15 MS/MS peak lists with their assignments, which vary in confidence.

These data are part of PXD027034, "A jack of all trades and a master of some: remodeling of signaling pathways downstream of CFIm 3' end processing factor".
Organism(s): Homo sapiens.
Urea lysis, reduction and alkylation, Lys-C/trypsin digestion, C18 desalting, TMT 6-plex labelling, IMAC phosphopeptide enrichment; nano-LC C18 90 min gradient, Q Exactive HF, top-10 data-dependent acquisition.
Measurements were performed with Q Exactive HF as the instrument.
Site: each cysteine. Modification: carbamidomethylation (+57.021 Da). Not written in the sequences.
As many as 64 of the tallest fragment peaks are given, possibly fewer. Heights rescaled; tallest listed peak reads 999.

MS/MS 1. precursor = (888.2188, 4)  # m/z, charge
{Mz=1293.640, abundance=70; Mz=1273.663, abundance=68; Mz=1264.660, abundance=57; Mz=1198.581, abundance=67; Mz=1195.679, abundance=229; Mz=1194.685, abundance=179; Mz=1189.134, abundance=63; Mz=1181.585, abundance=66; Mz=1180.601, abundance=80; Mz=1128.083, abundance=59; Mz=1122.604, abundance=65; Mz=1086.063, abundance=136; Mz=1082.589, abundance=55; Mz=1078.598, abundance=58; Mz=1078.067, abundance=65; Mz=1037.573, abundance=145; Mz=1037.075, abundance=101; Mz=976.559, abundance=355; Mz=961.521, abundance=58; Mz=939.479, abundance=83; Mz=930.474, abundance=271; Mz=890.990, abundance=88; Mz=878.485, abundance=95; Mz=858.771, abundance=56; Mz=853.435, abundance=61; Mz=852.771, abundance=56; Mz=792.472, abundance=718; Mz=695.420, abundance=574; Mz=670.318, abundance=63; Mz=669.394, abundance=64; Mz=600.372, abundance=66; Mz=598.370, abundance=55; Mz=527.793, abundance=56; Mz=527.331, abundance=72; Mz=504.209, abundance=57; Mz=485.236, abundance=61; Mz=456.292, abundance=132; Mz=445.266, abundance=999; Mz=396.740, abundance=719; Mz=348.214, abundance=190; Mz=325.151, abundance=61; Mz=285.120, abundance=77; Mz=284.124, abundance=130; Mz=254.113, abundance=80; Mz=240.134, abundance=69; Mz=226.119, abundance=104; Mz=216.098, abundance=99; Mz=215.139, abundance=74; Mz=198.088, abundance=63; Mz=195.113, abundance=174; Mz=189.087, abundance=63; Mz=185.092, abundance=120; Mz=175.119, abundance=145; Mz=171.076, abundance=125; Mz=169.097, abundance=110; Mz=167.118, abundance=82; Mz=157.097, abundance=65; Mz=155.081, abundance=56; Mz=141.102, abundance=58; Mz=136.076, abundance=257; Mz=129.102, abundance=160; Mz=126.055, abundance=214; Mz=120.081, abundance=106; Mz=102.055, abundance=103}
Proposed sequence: not identified

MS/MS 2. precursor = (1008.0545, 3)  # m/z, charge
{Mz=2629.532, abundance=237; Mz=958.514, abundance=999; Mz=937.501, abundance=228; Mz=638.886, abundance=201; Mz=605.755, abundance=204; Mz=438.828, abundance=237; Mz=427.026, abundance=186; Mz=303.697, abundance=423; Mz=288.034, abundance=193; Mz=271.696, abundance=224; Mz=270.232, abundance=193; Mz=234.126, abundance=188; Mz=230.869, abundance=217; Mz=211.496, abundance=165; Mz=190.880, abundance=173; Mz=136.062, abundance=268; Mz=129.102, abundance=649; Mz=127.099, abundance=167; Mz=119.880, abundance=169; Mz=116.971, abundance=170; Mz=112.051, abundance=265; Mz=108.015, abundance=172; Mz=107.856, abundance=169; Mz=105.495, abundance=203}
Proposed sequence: no reliable match

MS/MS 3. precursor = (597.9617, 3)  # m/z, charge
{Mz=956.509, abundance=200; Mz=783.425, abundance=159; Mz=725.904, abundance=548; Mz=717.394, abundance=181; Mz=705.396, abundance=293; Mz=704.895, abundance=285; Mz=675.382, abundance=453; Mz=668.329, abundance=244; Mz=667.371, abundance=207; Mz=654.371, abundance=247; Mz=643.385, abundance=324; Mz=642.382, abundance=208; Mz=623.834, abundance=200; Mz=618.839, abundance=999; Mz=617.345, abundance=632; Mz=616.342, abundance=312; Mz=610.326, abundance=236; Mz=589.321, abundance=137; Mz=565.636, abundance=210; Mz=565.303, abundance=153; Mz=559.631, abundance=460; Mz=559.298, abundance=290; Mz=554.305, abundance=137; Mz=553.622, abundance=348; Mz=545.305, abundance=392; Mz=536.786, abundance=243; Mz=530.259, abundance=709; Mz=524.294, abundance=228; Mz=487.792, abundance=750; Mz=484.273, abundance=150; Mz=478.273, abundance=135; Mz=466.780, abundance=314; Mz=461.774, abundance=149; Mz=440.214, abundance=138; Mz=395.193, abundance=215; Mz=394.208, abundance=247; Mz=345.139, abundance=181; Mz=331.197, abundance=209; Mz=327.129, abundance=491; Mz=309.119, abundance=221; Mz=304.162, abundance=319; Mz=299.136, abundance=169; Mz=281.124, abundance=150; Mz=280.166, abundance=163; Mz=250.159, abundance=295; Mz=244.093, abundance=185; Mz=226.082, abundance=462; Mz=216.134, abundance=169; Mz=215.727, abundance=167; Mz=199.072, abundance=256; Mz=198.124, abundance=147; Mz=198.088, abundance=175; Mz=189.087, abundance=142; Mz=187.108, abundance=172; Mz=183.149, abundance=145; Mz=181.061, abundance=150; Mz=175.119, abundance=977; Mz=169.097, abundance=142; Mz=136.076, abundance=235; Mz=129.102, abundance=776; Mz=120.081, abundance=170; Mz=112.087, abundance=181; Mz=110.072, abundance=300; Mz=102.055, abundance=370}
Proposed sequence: ENTLFDIHRS[Phospho]PARR (prob. 99%)
Mass error: +3.1 ppm
Marked peaks: 102.055 [a1], 110.072 [H immonium], 112.087 [R-NH3 immonium], 120.081 [F immonium], 175.119 [y1], 226.082 [b2-H2O], 244.093 [b2], 250.159 [y4++], 327.129 [b3-H2O], 345.139 [b3], 440.214 [b4-H2O], 487.792 [y8-H3PO4++], 545.305 [y9-H3PO4++], 565.303 [precursor-H3PO4+++], 565.636 [precursor-H3PO4+++ M+1], 618.839 [y10-H3PO4++], 675.382 [y11-H3PO4++], 725.904 [y12-H3PO4++]

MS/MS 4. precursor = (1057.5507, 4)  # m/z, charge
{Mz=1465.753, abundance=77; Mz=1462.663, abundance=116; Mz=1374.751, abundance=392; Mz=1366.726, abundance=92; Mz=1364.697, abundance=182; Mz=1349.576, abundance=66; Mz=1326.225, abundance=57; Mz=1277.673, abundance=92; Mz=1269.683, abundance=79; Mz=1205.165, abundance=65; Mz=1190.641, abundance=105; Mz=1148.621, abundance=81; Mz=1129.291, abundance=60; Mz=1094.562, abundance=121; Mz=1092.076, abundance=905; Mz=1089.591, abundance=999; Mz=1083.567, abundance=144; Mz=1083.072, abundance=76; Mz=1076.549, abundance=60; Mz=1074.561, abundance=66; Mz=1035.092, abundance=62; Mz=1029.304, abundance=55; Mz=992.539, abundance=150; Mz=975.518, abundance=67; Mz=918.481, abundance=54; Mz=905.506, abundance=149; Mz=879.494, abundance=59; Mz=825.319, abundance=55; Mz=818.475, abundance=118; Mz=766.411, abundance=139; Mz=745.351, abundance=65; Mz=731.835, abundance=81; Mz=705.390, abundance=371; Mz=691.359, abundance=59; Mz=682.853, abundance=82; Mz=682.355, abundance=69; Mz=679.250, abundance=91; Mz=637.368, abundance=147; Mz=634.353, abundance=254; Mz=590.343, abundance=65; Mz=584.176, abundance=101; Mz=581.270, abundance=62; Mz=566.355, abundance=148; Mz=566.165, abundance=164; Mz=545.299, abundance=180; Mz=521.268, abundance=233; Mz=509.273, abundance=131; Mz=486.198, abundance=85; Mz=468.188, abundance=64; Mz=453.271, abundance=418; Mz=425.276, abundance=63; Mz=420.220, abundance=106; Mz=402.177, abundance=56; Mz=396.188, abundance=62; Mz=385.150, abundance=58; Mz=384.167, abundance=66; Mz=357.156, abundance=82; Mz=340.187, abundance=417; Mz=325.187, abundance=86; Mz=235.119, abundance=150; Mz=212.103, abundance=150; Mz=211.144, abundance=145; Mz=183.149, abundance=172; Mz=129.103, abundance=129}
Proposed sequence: QGS[Phospho]FTIEKPSPNIPIELIPHINKQTSSTPSSLALTSASR (prob. 65%); alternatively QGSFT[Phospho]IEKPSPNIPIELIPHINKQTSSTPSSLALTSASR (prob. 25%); alternatively QGSFTIEKPS[Phospho]PNIPIELIPHINKQTSSTPSSLALTSASR (prob. 5%)
Marked peaks for the first candidate: 183.149 [int IP-CO], 211.144 [int IP], 212.103 [int PN], 235.119 [int PH], 325.187 [int PNI], 340.187 [int PIE], 396.188 [int PSPN], 402.177 [b4-H3PO4], 420.220 [y4], 453.271 [int IPIE], 509.273 [int PSPNI], 521.268 [y5], 545.299 [y11++], 566.355 [int PIELI], 584.176 [b5-NH3], 590.343 [int PHINK], 634.353 [y6], 682.853 [y14++], 691.359 [b13-H3PO4++], 705.390 [y7], 731.835 [b13-NH3++], 745.351 [b7-H3PO4], 818.475 [y8], 825.319 [b7-H2O], 905.506 [y9], 918.481 [y18++], 975.518 [y10-NH3], 992.539 [y10], 1083.072 [y21-H2O++], 1083.567 [y21-NH3++], 1089.591 [y11], 1092.076 [y21++], 1148.621 [y22++], 1190.641 [y12], 1205.165 [y23++], 1269.683 [y24++], 1277.673 [y13], 1326.225 [y25++], 1349.576 [b12-NH3], 1364.697 [y14], 1374.751 [y26++], 1462.663 [b13-NH3], 1465.753 [y15]

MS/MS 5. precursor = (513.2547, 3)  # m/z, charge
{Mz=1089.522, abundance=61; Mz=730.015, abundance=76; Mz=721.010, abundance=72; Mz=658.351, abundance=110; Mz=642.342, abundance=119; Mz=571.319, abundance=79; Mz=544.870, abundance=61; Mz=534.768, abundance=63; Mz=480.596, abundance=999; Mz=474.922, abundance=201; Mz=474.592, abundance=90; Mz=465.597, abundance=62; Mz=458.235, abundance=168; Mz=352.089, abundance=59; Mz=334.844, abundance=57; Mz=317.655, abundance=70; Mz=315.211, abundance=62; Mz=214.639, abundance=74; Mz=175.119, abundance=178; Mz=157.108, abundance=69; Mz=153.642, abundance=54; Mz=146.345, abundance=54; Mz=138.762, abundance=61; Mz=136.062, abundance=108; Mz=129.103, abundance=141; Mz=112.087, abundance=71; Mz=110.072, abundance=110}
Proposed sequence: RSVDISLGDS[Phospho]PRR (prob. 95%)
Mass error: +0.8 ppm
Marked peaks: 112.087 [R-NH3 immonium], 157.108 [y1-H2O], 175.119 [y1], 214.639 [y3++], 315.211 [a3], 458.235 [b4], 480.596 [precursor-H3PO4+++], 571.319 [b5], 642.342 [y12-H3PO4++], 658.351 [b6]

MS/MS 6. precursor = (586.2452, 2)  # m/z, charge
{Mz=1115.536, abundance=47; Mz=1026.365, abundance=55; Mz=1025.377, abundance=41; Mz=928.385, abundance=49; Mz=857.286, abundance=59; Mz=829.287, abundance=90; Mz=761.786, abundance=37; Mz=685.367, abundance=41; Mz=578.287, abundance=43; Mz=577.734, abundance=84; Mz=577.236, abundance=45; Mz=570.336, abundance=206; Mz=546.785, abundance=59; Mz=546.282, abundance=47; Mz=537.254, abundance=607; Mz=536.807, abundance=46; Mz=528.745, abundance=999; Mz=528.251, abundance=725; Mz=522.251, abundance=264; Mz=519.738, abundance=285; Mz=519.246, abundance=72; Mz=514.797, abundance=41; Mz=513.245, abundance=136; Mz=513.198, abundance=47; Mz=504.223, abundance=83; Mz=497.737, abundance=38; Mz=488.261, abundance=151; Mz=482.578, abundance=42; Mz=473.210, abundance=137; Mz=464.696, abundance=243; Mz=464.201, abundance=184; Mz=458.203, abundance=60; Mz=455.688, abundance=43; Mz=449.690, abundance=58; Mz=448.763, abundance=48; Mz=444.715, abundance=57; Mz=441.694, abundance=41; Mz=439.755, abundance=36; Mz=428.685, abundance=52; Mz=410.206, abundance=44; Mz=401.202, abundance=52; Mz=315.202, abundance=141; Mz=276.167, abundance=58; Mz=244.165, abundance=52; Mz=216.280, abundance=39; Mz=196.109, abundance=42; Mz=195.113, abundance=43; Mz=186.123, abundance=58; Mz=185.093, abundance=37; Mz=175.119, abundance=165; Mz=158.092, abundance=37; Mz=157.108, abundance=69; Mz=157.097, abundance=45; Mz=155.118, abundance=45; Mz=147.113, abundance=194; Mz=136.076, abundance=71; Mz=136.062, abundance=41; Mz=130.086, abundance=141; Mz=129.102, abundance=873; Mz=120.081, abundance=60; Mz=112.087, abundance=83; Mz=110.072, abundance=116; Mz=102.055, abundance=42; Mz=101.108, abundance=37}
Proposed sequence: none found

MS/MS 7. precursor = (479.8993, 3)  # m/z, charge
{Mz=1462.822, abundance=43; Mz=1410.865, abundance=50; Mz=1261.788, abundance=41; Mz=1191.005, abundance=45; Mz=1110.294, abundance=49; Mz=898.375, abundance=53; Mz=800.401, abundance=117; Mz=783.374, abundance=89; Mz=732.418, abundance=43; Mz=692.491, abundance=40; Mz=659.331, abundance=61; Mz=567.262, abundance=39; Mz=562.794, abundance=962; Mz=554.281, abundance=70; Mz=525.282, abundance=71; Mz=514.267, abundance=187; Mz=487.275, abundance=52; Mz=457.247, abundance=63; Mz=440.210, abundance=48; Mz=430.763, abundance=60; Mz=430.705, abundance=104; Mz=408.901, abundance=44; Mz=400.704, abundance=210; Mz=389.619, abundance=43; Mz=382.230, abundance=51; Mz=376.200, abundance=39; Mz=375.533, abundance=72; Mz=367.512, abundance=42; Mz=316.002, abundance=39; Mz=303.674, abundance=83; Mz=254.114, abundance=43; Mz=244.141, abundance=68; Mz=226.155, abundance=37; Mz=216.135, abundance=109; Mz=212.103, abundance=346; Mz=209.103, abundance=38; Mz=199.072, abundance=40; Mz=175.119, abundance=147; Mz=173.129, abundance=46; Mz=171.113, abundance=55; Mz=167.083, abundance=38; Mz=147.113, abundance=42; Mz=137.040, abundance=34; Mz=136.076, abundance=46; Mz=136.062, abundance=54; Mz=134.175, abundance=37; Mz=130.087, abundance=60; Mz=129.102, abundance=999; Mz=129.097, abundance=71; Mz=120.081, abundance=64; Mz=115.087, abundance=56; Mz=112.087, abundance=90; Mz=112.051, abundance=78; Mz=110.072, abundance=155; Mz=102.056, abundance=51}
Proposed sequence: SKPNLPSESRS[Phospho]R (prob. 65%); alternatively SKPNLPSES[Phospho]RSR (prob. 30%)
Marked peaks for the first candidate: 102.056 [E immonium], 112.087 [R-NH3 immonium], 175.119 [y1], 216.135 [b2], 244.141 [y2-H3PO4], 400.704 [y7-H3PO4++], 457.247 [y8-H3PO4++], 487.275 [y4-H3PO4], 514.267 [y9-H3PO4++], 562.794 [y10-H3PO4++], 567.262 [y4-H2O], 800.401 [y7-H3PO4], 898.375 [y7]

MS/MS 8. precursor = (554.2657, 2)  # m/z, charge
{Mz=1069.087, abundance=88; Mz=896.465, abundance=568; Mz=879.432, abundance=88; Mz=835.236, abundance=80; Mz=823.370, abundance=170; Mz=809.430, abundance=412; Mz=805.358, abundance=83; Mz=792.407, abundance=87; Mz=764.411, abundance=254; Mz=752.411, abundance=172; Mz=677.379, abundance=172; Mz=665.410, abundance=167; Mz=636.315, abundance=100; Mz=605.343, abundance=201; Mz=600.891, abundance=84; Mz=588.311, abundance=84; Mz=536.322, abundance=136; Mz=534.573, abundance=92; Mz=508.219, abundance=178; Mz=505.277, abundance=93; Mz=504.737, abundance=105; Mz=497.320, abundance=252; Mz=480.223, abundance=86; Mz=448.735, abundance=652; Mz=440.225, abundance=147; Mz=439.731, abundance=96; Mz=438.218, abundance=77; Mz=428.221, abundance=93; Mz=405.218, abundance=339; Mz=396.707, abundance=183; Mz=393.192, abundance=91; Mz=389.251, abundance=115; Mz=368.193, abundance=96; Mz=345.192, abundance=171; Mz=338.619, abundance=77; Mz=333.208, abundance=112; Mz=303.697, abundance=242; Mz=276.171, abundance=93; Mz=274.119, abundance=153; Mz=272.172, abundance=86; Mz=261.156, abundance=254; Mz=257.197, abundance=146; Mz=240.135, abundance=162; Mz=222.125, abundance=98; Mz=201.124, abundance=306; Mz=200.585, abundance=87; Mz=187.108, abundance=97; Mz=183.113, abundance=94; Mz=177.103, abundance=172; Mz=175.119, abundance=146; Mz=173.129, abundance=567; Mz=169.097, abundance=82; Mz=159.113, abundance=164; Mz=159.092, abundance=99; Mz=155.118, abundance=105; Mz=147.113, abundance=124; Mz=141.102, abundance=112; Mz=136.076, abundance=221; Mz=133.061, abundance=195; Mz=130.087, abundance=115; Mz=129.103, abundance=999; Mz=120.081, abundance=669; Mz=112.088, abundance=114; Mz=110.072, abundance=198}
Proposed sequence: unidentified

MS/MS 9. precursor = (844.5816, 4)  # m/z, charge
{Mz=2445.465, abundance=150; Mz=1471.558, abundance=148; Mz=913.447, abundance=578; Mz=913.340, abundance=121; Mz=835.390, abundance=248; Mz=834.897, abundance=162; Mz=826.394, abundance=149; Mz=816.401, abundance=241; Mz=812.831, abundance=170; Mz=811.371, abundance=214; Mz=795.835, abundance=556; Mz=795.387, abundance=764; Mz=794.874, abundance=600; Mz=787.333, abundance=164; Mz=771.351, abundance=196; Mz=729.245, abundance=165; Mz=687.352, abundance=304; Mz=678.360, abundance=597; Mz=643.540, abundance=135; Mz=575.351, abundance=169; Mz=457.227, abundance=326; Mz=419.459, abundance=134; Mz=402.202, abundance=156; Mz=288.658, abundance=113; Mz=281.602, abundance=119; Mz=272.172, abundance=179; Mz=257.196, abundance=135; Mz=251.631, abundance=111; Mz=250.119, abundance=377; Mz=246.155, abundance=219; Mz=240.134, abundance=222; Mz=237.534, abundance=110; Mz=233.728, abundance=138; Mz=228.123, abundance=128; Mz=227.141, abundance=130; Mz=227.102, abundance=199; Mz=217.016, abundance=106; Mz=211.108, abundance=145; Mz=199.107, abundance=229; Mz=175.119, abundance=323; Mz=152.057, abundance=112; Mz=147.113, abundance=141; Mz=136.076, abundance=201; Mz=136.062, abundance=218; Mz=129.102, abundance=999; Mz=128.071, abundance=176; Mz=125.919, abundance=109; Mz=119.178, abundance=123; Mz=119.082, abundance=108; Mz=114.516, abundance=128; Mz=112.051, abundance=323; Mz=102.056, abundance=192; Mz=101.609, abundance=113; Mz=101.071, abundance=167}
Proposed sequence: unassigned

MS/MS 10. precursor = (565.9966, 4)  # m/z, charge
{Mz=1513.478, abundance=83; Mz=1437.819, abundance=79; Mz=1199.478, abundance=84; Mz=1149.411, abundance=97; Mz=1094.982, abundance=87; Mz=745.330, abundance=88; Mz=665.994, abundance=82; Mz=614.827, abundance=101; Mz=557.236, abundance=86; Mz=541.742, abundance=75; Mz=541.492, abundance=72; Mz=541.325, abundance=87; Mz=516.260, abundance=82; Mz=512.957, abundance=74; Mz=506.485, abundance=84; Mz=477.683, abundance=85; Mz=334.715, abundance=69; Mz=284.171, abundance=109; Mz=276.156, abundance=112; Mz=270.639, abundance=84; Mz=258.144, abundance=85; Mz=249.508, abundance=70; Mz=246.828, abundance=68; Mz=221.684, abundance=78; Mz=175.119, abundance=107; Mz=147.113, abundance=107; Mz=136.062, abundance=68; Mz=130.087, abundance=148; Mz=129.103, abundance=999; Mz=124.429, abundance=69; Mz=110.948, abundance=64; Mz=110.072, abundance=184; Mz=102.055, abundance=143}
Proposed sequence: unknown

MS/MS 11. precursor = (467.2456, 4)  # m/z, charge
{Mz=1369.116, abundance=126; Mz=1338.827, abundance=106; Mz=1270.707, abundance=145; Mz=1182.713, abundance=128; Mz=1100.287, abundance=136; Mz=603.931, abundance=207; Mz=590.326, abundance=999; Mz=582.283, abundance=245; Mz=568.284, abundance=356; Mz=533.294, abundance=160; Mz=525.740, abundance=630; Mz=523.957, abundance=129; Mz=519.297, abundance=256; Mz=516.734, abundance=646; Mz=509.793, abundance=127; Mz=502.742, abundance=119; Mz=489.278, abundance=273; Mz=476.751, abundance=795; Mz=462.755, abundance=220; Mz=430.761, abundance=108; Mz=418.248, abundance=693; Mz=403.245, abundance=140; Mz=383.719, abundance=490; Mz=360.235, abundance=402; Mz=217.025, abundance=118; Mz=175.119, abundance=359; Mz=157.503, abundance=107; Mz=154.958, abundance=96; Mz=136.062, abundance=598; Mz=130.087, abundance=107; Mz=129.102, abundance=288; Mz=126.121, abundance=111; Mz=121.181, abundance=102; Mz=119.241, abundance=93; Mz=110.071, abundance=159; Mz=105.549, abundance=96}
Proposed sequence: unidentified

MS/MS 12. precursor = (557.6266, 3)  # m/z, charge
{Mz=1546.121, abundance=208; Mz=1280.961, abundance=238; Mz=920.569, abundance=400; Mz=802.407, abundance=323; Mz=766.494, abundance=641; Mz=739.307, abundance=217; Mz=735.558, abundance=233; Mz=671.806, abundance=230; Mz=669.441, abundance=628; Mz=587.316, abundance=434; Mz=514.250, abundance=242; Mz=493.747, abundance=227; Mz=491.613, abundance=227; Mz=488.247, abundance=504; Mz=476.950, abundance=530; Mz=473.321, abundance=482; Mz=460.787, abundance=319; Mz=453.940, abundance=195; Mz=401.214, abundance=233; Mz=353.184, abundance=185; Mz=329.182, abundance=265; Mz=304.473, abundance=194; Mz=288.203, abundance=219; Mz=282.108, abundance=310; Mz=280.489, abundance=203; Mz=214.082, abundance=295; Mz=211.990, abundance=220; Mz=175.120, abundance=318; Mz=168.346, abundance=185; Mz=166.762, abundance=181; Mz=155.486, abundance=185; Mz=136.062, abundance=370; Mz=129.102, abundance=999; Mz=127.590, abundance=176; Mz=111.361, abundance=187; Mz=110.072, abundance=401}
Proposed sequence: none found

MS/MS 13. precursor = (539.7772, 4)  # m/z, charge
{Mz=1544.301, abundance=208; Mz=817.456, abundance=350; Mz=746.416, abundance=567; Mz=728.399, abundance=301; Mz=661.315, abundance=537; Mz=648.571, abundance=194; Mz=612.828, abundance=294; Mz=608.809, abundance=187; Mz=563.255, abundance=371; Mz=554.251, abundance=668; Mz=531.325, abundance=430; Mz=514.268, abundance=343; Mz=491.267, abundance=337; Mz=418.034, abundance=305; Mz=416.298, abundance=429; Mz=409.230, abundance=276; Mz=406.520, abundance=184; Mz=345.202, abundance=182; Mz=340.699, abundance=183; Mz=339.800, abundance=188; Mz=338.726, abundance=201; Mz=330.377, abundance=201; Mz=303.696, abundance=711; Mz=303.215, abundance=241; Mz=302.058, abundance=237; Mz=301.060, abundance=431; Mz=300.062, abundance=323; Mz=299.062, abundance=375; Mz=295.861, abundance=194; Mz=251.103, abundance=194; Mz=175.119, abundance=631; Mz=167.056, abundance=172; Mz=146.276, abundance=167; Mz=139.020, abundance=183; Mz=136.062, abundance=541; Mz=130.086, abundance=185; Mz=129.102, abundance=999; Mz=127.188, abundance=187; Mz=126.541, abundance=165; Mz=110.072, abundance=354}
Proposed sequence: unidentified

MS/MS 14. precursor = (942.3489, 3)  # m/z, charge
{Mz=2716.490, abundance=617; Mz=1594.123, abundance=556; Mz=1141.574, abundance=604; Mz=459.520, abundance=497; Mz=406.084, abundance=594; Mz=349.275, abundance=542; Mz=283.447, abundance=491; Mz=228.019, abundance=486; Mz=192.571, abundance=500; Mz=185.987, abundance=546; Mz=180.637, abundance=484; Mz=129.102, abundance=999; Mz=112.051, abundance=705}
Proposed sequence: no reliable match

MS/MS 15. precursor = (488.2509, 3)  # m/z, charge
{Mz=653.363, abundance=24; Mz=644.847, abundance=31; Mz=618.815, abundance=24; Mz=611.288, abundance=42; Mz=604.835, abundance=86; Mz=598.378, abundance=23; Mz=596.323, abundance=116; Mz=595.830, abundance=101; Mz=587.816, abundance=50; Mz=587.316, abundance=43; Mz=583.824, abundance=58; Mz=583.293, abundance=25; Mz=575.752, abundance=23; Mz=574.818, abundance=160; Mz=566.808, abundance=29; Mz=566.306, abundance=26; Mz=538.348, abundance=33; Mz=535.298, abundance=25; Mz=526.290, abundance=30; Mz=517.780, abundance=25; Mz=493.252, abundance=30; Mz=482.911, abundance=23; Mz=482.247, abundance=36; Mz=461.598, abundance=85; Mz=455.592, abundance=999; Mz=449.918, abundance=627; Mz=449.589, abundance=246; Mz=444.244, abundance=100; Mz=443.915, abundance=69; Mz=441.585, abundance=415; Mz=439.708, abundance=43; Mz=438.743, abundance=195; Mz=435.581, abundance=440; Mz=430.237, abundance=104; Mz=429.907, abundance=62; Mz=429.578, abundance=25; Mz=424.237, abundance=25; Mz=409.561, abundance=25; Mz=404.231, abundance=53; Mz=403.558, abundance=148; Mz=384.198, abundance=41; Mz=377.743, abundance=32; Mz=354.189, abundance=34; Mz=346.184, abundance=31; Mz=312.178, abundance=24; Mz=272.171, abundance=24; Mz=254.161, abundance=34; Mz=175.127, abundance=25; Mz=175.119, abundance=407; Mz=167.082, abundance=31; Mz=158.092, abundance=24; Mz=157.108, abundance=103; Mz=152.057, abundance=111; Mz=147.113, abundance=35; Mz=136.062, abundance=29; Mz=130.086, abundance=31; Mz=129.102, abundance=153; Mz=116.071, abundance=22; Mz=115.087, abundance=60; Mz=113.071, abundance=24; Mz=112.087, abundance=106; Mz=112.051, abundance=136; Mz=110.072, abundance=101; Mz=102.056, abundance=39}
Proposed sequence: RAGS[Phospho]QERGPLRR (prob. 99%)
Mass error: -0.4 ppm
Marked peaks: 102.056 [E immonium], 112.087 [R-NH3 immonium], 157.108 [y1-H2O], 158.092 [y1-NH3], 175.119 [y1], 354.189 [b4-H3PO4], 377.743 [y6++], 384.198 [b7-H3PO4++], 455.592 [precursor-H3PO4+++], 482.247 [precursor-H2O+++], 517.780 [b10-H3PO4++], 595.830 [b11-H3PO4++], 596.323 [b11-H3PO4++ M+1], 598.378 [y5], 604.835 [y11-H3PO4++], 611.288 [b6-H3PO4]